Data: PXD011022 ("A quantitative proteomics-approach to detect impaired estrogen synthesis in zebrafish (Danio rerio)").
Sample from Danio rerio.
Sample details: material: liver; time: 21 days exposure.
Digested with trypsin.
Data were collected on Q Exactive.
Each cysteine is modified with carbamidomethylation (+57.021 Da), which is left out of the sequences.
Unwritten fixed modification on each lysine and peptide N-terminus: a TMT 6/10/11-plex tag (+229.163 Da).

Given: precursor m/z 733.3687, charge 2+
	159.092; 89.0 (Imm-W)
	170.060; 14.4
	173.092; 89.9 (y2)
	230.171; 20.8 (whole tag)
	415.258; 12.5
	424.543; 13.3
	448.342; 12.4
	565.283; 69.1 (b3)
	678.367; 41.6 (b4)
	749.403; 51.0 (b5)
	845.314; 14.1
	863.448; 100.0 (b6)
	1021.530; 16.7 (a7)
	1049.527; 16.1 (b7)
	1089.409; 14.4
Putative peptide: YGDLANWMIPG
Est. probability: 0.99
Formula: C65[13C]4H101N14[15N]O18S | Calculated monoisotopic mass: 1464.7274 Da | Bonds covered: 6 of 10 | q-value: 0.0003 | Specificity: one end was not made by the enzyme | Order not fixed by the main ion series: Y1-D3, M8-I9, P10-G11